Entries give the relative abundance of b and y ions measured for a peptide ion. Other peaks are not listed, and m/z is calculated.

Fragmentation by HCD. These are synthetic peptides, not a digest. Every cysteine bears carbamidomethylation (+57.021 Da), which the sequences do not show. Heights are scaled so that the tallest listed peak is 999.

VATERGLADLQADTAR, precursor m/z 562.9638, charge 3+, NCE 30
171.113 <201> (b2)
175.119 <113> (y1)
246.156 <67> (y2)
331.167 <15> (y6^2)
347.204 <344> (y3)
387.709 <24> (y7^2)
457.241 <156> (b9^2)
462.231 <323> (y4)
513.783 <24> (b10^2)
533.268 <999> (y5)
661.326 <513> (y6)
708.365 <60> (y13^2)
727.410 <78> (b7)
758.889 <544> (y14^2)
774.410 <113> (y7)
794.408 <357> (y15^2)
798.447 <130> (b8)
889.437 <75> (y8)
913.474 <827> (b9)
1026.558 <242> (b10)

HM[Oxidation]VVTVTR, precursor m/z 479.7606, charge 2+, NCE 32
175.119 <157> (y1)
276.167 <34> (y2)
285.102 <237> (b2)
375.235 <36> (y3)
384.170 <51> (b3)
411.231 <19> (y7^2)
476.283 <187> (y4)
483.238 <29> (b4)
575.351 <392> (y5)
584.286 <19> (b5)
674.420 <999> (y6)
683.354 <35> (b6)
821.455 <273> (y7)

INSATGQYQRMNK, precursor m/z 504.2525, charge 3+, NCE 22
147.113 <15> (y1)
228.134 <186> (b2)
315.166 <35> (b3)
484.243 <11> (y7^2)
487.251 <10> (b5)
512.753 <94> (y8^2)
563.277 <254> (y9^2)
598.796 <136> (y10^2)
642.312 <999> (y11^2)
682.822 <12> (b12^2)
699.333 <681> (y12^2)

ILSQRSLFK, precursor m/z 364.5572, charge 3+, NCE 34
147.113 <999> (y1)
227.175 <124> (b2)
294.181 <410> (y2)
389.732 <70> (y6^2)
433.248 <587> (y7^2)
489.790 <265> (y8^2)
494.297 <43> (y4)
650.398 <122> (y5)
685.399 <408> (b6)
778.457 <142> (y6)
865.489 <503> (y7)

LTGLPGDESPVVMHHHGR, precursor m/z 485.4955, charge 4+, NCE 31
175.119 <98> (y1)
215.139 <196> (b2)
232.140 <93> (y2)
253.633 <53> (y4^2)
272.160 <165> (b3)
322.162 <116> (y5^2)
357.187 <361> (y9^3)
369.199 <212> (y3)
385.245 <144> (b4)
386.198 <28> (y10^3)
387.682 <140> (y6^2)
437.217 <364> (y7^2)
486.751 <212> (y8^2)
506.258 <253> (y4)
518.913 <548> (y14^3)
535.277 <999> (y9^2)
539.319 <51> (b6)
578.793 <214> (y10^2)
643.315 <286> (y11^2)
643.317 <286> (y5)
654.346 <43> (b7)
700.828 <91> (y12^2)
729.339 <199> (y13^2)
774.358 <182> (y6)
777.865 <105> (y14^2)
783.388 <78> (b8)
834.407 <30> (y15^2)
873.426 <148> (y7)
1069.547 <60> (y9)

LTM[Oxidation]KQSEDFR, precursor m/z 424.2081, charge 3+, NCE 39
175.119 <449> (y1)
322.187 <999> (y2)
437.214 <110> (y3)
653.289 <259> (y5)
781.348 <199> (y6)
909.442 <171> (y7)

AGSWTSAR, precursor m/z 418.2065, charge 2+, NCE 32
129.066 <161> (b2)
175.119 <169> (y1)
216.098 <86> (b3)
246.156 <50> (y2)
310.661 <14> (y5^2)
333.188 <285> (y3)
434.236 <999> (y4)
620.315 <410> (y5)
661.294 <28> (b7)
707.347 <220> (y6)
764.369 <174> (y7)

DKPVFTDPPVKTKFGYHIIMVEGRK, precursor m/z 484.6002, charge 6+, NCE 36
147.113 <861> (y1)
180.621 <162> (y3^2)
244.129 <303> (b2)
294.677 <159> (y5^2)
303.214 <33> (y2)
341.182 <102> (b3)
344.687 <70> (b6^2)
360.197 <137> (y6^2)
360.235 <571> (y3)
361.543 <53> (y9^3)
415.897 <22> (y10^3)
416.739 <205> (y7^2)
440.250 <919> (b4)
473.281 <227> (y8^2)
483.927 <56> (y12^3)
489.278 <966> (y4)
541.811 <162> (y9^2)
587.319 <365> (b5)
588.346 <779> (y5)
603.006 <108> (y15^3)
612.835 <87> (b11^2)
623.342 <55> (y10^2)
636.029 <73> (y16^3)
651.853 <98> (y11^2)
653.344 <71> (b17^3)
668.380 <509> (y17^3)
688.366 <91> (b6)
700.731 <441> (y18^3)
719.387 <999> (y6)
725.387 <195> (y12^2)
789.435 <60> (y13^2)
803.393 <73> (b7)
832.471 <533> (y7)
839.958 <113> (y14^2)
904.006 <75> (y15^2)
945.555 <124> (y8)
953.540 <47> (y16^2)

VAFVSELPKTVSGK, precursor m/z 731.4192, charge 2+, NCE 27
147.113 <46> (y1)
171.113 <135> (b2)
204.134 <74> (y2)
291.166 <140> (y3)
318.181 <588> (b3)
390.235 <37> (y4)
417.250 <162> (b4)
491.282 <61> (y5)
504.282 <33> (b5)
523.298 <137> (y10^2)
572.832 <259> (y11^2)
619.377 <16> (y6)
633.324 <105> (b6)
646.366 <801> (y12^2)
681.885 <290> (y13^2)
716.430 <797> (y7)
746.408 <120> (b7)
829.514 <308> (y8)
958.557 <248> (y9)
1045.589 <999> (y10)
1072.604 <15> (b10)
1144.657 <287> (y11)
1171.672 <59> (b11)
1258.704 <14> (b12)
1291.726 <94> (y12)

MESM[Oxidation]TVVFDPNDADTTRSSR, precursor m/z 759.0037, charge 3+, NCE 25
175.119 <23> (y1)
261.090 <158> (b2)
348.122 <75> (b3)
354.193 <30> (y6^2)
447.225 <57> (y8^2)
495.158 <42> (b4)
596.205 <34> (b5)
610.287 <777> (y11^2)
667.800 <179> (y12^2)
695.274 <68> (b6)
707.379 <23> (y6)
741.334 <678> (y13^2)
790.869 <999> (y14^2)
794.342 <43> (b7)
840.403 <345> (y15^2)
890.927 <372> (y16^2)
893.444 <25> (y8)
964.444 <60> (y17^2)
1007.960 <216> (y18^2)
1008.470 <220> (y9)
1056.438 <19> (b9)
1072.482 <27> (y19^2)
1219.566 <20> (y11)

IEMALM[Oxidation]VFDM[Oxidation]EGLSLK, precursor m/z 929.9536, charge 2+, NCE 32
147.113 <411> (y1)
243.134 <999> (b2)
260.197 <140> (y2)
347.229 <439> (y3)
374.174 <346> (b3)
445.212 <267> (b4)
517.334 <247> (y5)
646.377 <178> (y6)
705.331 <140> (b6)
908.439 <268> (y8)
1055.508 <571> (y9)
1154.576 <317> (y10)

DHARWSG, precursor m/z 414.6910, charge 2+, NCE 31
163.071 <50> (y2)
240.619 <47> (b4^2)
253.093 <531> (b2)
324.130 <31> (b3)
333.659 <31> (b5^2)
349.151 <38> (y3)
357.178 <501> (y6^2)
377.175 <46> (b6^2)
480.231 <61> (b4)
505.252 <161> (y4)
576.289 <999> (y5)
713.348 <13> (y6)

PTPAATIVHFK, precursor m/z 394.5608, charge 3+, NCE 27
147.113 <129> (y1)
199.108 <610> (b2)
216.124 <52> (y3^2)
265.658 <121> (y4^2)
294.181 <340> (y2)
296.160 <28> (b3)
322.200 <93> (y5^2)
367.198 <224> (b4)
372.724 <75> (y6^2)
408.242 <39> (y7^2)
431.240 <535> (y3)
438.235 <231> (b5)
443.761 <42> (y8^2)
492.287 <999> (y9^2)
530.309 <711> (y4)
539.282 <210> (b6)
542.811 <131> (y10^2)
643.393 <301> (y5)
652.366 <21> (b7)
744.440 <302> (y6)
815.477 <474> (y7)
886.515 <423> (y8)